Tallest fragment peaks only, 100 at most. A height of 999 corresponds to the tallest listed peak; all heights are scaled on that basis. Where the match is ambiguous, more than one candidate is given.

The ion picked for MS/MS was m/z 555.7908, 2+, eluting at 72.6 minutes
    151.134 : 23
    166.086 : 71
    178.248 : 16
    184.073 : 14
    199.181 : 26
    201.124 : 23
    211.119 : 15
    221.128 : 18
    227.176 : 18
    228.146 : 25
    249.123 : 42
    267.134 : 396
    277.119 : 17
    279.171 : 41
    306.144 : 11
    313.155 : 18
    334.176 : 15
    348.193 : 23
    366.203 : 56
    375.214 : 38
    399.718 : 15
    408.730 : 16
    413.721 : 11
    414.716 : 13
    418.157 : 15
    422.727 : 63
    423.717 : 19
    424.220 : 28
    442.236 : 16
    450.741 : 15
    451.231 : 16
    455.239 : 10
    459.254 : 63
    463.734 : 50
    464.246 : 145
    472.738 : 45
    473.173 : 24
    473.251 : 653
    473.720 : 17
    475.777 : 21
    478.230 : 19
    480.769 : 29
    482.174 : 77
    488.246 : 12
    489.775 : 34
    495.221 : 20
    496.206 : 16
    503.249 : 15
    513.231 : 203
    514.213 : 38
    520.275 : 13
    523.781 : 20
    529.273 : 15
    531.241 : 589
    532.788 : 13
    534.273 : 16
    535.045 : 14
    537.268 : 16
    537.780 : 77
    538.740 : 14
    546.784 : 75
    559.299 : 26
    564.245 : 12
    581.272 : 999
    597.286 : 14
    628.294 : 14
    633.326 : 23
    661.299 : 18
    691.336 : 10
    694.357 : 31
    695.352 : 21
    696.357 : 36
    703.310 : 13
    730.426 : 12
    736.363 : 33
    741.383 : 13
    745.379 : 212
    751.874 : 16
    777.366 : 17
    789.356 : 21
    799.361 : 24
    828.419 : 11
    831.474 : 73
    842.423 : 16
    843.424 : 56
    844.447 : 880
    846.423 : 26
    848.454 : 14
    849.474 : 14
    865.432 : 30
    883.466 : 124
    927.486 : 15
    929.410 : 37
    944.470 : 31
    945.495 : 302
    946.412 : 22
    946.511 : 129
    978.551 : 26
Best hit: ARFPSWVTF
How sure: almost certain
Other possibilities: none found
Precursor mass error: +1.1 ppm
Intensity explained: 46%
Bonds covered: 7 of 8
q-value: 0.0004
Measured neutral mass: 1109.567 Da
Stretches of unproven order: P4-S5
Peak annotations: y1 (166.09) | int VT (201.12) | b2-NH3 (211.12) | b2 (228.15) | y2-H2O (249.12) | y2 (267.13) | y3-H2O (348.19) | y3 (366.20) | b3 (375.21) | b7-H2O++ (413.72) | b7++ (422.73) | b4-NH3 (455.24) | b8-H2O++ (464.25) | b8++ (473.25) | y8++ (520.28) | y4-H2O (534.27) | precursor-H2O++ (546.78) | b5 (559.30) | y6 (736.36) | b6 (745.38) | b7 (844.45) | y7-H2O (865.43) | b8-H2O (927.49) | b8 (945.50)

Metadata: Origin (species): Homo sapiens. No enzymatic digestion preceded the measurement of these peptides. Which fragmentation method? CID.